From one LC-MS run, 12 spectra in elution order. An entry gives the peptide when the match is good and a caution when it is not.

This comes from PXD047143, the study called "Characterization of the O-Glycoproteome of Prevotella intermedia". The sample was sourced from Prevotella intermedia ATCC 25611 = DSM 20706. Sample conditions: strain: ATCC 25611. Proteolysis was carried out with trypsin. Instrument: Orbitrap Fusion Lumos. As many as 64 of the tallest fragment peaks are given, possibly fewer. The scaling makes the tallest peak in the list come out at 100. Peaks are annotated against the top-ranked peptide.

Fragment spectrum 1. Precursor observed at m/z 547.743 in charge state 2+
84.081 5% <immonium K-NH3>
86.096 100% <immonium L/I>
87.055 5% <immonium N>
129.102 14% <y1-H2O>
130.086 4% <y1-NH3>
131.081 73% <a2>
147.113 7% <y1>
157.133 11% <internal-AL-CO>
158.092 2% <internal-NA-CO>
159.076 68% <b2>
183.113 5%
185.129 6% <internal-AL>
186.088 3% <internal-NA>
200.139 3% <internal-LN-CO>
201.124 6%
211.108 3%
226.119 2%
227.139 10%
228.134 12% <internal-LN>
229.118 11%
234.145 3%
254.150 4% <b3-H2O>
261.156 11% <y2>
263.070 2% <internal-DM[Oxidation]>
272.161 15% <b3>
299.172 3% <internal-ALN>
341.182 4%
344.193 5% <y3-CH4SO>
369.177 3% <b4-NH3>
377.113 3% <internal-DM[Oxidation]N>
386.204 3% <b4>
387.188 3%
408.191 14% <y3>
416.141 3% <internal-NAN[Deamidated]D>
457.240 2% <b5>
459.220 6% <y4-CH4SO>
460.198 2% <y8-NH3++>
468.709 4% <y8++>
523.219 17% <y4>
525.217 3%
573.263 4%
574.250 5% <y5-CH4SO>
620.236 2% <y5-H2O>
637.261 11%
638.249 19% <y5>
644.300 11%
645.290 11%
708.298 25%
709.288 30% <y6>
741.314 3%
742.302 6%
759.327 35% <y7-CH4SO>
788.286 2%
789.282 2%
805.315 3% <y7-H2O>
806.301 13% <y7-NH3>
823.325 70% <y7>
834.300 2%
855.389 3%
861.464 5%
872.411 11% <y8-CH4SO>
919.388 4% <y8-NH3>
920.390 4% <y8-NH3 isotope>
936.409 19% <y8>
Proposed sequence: SALNAN[Deamidated]DM[Oxidation]NK, highly likely, 95%; SALN[Deamidated]ANDM[Oxidation]NK, less likely, 5%
Same sequence; the site is what is uncertain.

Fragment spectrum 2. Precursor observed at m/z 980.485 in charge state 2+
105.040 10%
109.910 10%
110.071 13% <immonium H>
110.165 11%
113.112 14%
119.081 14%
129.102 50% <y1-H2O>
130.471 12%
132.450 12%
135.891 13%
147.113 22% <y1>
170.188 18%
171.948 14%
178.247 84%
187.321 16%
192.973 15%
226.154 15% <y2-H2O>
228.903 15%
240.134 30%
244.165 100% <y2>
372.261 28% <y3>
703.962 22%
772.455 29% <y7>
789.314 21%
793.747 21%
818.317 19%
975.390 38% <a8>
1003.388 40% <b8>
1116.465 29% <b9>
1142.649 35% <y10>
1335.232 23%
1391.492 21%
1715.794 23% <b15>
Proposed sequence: TQDGDYHWIATGIEKPK at M+1, highly likely, 90%

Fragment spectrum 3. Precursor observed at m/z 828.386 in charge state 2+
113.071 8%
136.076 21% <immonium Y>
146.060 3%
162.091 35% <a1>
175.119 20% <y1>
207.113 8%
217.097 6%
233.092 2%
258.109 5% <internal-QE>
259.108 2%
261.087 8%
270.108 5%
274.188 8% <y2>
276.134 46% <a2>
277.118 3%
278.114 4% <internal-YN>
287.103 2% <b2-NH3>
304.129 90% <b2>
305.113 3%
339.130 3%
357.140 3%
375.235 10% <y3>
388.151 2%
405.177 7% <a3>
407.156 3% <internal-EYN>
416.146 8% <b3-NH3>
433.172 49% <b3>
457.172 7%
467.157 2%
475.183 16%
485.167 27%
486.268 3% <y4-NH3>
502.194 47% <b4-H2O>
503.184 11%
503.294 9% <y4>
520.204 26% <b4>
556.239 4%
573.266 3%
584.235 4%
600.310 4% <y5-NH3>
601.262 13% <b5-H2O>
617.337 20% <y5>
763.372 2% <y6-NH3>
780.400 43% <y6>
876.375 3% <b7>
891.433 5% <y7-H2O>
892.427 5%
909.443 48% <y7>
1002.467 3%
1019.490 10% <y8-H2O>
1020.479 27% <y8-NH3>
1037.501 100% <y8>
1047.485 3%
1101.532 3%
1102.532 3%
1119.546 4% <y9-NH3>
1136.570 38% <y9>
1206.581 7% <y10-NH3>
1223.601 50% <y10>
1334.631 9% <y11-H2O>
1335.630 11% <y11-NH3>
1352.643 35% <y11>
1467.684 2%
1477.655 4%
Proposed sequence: [Delta:H(2)C(2)]-YNESVQEYNQTVR, highly likely, 90%

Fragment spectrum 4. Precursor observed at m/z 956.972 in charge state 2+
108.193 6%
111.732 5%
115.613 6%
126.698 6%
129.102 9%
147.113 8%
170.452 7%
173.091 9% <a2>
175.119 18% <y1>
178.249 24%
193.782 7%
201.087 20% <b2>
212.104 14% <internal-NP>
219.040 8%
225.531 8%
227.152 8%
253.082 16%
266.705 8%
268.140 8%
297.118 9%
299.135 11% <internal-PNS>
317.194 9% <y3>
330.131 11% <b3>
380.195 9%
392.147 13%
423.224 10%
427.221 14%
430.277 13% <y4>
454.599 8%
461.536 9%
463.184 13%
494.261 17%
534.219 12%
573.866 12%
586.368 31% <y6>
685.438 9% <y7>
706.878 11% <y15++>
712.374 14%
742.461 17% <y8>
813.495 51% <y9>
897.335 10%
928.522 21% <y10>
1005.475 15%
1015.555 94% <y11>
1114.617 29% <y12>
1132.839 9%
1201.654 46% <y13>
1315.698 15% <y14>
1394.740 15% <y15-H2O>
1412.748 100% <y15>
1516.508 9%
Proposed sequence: AEEGNPNSVSDAGVGVLAAR, almost certain, 99%

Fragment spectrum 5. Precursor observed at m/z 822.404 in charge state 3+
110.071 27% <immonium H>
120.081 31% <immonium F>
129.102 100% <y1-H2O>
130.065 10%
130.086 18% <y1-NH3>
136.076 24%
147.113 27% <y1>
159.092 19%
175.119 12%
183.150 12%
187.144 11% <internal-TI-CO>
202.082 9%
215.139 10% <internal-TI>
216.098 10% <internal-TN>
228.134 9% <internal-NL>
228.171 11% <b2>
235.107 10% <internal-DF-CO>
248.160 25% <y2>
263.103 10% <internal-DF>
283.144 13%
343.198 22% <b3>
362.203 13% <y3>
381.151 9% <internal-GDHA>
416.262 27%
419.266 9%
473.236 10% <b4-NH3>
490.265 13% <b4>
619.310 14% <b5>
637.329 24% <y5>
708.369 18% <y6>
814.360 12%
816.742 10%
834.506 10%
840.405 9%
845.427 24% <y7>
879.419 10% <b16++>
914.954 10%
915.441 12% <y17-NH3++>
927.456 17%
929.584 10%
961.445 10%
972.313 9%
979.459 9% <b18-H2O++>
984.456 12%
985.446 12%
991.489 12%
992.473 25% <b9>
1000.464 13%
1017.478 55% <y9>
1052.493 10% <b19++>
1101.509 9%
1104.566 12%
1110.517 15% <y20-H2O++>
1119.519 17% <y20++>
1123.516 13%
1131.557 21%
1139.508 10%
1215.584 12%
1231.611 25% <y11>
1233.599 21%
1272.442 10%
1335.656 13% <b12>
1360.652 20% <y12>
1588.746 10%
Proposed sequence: KVDFQ[Deamidated]GTTNLETIGDHAFQNTK, about even, 55%; KVDFQGTTN[Deamidated]LETIGDHAFQNTK, about even, 40%
Same sequence; the site is what is uncertain.

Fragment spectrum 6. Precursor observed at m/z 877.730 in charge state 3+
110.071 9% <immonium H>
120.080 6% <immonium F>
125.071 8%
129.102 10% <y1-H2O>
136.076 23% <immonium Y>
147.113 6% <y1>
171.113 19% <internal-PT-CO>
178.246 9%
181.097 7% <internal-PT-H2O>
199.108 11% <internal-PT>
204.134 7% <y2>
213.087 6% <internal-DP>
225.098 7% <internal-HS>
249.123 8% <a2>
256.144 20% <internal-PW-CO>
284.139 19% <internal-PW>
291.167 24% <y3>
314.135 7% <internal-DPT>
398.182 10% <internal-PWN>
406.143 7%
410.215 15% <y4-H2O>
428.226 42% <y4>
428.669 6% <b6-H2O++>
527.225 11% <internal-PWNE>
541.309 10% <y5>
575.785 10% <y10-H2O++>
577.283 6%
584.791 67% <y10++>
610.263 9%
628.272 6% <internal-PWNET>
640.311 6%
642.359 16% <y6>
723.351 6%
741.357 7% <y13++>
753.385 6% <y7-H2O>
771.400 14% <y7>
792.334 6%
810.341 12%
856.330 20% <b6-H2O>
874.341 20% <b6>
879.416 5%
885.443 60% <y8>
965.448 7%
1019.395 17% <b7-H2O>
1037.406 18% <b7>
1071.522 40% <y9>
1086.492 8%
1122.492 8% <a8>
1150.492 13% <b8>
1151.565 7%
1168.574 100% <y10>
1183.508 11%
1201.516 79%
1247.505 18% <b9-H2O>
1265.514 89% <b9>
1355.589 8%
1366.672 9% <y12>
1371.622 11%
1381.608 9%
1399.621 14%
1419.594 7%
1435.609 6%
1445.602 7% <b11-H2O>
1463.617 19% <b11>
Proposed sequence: EFM[Dioxidation]RYDYIDPTPWNETIHSGK, more likely than not, 80%; other, less likely, 20%

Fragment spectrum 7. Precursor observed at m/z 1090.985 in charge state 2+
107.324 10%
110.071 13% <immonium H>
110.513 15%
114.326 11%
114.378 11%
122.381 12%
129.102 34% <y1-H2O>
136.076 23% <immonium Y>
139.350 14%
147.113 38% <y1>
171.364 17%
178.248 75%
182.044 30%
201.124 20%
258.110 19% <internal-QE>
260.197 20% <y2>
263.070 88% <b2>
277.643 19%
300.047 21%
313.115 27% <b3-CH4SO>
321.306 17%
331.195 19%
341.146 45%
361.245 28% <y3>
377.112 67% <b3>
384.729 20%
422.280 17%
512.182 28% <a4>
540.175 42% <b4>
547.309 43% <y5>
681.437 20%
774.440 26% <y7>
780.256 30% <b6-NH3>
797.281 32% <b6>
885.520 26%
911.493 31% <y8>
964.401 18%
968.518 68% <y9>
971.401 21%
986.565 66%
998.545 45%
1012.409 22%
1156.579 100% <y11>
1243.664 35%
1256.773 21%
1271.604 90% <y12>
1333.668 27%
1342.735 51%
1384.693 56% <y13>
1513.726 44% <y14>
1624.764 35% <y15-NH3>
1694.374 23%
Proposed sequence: DM[Oxidation]NYQEIN[Deamidated]GMGHNLGETLK, almost certain, 99%

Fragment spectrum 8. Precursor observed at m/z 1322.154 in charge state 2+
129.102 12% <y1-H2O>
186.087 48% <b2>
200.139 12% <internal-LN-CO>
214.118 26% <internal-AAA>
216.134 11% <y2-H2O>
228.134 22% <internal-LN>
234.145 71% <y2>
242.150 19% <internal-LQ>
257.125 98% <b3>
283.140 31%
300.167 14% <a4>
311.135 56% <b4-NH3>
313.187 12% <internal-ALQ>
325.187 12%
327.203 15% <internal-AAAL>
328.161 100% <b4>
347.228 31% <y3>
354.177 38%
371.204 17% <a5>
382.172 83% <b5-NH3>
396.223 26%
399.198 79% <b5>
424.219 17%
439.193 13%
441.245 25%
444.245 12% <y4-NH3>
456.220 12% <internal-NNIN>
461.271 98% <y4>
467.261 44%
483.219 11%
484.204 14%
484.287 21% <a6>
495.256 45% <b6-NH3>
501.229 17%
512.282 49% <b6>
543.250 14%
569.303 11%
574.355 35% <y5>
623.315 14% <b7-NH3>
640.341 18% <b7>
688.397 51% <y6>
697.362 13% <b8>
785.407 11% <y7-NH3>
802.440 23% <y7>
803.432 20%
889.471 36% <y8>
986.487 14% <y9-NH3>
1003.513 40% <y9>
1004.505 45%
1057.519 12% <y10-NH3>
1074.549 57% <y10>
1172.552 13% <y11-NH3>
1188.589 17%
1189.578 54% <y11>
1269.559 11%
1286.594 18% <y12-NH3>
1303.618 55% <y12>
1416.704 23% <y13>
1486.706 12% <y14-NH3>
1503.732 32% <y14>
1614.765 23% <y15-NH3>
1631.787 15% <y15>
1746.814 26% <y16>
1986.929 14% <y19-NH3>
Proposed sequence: ANAAALQGSLDQSLNN[Deamidated]ANSNNINISK, highly likely, 85%; ANAAALQGSLDQSLN[Deamidated]NANSNNINISK, less likely, 10%
Same sequence; the site is what is uncertain.

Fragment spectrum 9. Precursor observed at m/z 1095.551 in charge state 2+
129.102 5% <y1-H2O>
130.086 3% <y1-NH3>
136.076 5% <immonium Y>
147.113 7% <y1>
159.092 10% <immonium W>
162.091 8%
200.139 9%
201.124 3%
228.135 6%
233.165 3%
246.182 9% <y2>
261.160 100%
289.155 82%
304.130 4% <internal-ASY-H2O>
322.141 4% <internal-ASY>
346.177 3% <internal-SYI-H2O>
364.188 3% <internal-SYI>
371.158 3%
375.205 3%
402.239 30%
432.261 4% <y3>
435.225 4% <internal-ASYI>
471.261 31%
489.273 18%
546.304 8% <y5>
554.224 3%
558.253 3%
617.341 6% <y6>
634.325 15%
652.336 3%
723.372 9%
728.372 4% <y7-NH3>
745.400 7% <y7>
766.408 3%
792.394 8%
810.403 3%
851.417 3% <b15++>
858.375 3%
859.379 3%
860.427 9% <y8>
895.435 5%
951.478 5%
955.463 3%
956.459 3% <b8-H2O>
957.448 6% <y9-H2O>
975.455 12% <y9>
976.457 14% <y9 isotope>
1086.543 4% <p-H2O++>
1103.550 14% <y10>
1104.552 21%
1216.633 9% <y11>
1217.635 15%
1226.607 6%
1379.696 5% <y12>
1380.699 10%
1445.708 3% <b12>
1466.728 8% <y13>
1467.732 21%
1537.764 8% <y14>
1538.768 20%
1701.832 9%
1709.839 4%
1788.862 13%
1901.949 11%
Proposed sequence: [Carbamyl]-YVLSFASYIKDDQAGGWVK, highly likely, 85%; other, less likely, 15%

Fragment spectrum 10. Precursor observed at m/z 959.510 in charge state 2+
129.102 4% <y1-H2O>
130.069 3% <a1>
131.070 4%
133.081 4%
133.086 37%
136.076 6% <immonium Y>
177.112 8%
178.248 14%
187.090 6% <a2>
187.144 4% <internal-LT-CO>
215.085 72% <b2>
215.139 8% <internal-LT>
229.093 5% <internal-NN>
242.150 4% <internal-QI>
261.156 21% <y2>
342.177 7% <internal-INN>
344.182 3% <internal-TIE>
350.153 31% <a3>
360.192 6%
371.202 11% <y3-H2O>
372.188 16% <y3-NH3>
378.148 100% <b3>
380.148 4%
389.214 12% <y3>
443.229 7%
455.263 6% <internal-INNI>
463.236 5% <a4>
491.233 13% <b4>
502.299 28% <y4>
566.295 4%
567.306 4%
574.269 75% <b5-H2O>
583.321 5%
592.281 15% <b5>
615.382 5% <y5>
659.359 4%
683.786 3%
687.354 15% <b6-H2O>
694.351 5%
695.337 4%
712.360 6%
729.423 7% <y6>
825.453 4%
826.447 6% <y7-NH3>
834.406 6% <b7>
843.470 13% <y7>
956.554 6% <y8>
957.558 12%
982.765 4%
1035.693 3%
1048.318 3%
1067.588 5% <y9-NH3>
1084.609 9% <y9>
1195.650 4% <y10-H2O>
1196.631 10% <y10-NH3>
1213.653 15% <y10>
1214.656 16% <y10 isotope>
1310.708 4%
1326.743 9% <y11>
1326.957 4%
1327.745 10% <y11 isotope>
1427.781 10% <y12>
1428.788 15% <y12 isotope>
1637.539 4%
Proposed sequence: [Delta:H(2)C(2)]-MGYLTIEQINNILQNK, highly likely, 90%

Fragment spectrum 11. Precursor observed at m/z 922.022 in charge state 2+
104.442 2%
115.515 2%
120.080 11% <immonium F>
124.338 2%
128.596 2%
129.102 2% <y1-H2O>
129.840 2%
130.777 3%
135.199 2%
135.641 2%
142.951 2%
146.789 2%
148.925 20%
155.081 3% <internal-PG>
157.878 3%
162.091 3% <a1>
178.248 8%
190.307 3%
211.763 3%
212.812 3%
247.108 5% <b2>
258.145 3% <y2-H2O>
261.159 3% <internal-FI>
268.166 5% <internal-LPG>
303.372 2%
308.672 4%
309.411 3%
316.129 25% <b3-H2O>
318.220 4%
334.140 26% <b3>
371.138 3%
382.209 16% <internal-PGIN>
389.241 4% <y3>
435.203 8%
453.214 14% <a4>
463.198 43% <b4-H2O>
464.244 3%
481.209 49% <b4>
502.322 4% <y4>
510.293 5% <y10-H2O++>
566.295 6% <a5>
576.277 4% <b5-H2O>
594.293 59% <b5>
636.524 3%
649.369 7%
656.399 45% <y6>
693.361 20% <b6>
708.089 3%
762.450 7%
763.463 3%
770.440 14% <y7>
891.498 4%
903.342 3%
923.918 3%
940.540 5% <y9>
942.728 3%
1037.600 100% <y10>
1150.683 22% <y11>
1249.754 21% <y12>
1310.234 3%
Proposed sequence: [Acetyl]-FGSFIVLPGINPGLLEK, highly likely, 90%

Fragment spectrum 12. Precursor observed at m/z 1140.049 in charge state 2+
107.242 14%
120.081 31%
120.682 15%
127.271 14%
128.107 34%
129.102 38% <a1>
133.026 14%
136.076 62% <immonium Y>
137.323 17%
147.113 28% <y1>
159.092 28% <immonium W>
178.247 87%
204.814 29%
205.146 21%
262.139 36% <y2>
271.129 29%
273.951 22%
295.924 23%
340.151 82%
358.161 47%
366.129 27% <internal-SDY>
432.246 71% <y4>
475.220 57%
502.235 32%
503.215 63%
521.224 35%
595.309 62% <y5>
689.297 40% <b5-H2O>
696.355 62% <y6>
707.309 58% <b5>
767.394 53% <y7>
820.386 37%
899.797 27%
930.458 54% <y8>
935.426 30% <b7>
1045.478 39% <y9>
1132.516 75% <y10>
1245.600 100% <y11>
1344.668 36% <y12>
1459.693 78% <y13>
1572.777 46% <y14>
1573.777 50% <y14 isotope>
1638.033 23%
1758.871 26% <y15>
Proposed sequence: [Carbamyl]-LNSYWLDVLSDYATYGIDK, about even, 40%; other, about even, 60%